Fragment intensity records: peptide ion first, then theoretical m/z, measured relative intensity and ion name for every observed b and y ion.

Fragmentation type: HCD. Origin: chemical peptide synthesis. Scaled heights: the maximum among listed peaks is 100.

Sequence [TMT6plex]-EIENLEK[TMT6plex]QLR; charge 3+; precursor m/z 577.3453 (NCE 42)
[175.1190 100] <y(1)>
[288.2030 14] <y(2)>
[359.2128 80] <b(1)>
[387.2634 35] <y(4)^2>
[416.2616 11] <y(3)>
[451.7847 4] <y(5)^2>
[472.2969 45] <b(2)>
[508.3267 7] <y(6)^2>
[565.3481 19] <y(7)^2>
[601.3395 46] <b(3)>
[629.8694 10] <y(8)^2>
[657.8871 22] <b(7)^2>
[686.4115 22] <y(9)^2>
[715.3824 51] <b(4)>
[721.9164 16] <b(8)^2>
[773.5195 4] <y(4)>
[778.4584 18] <b(9)^2>
[828.4664 13] <b(5)>
[902.5621 4] <y(5)>
[957.5090 13] <b(6)>
[1015.6461 2] <y(6)>
[1129.6891 4] <y(7)>
[1258.7317 4] <y(8)>
[1371.8157 2] <y(9)>

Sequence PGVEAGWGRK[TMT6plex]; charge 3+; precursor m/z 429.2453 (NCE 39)
[155.0815 100] <b(2)>
[254.1499 10] <b(3)>
[295.2028 3] <y(3)^2>
[376.2757 50] <y(1)>
[383.1925 5] <b(4)>
[388.2425 4] <y(4)^2>
[416.7532 9] <y(5)^2>
[452.2717 43] <y(6)^2>
[511.2511 2] <b(6)>
[516.7930 20] <y(7)^2>
[566.3273 12] <y(8)^2>
[589.3983 4] <y(3)>
[594.8380 44] <y(9)^2>
[903.5362 6] <y(6)>

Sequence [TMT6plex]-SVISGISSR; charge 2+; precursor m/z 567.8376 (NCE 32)
[175.1190 53] <y(1)>
[262.1510 9] <y(2)>
[317.2022 41] <b(1)>
[349.1830 7] <y(3)>
[416.2707 50] <b(2)>
[462.2671 3] <y(4)>
[519.2885 14] <y(5)>
[529.3547 43] <b(3)>
[606.3206 37] <y(6)>
[616.3867 25] <b(4)>
[673.4082 100] <b(5)>
[719.4046 48] <y(7)>
[786.4922 67] <b(6)>
[818.4730 42] <y(8)>
[873.5243 41] <b(7)>
[960.5563 32] <b(8)>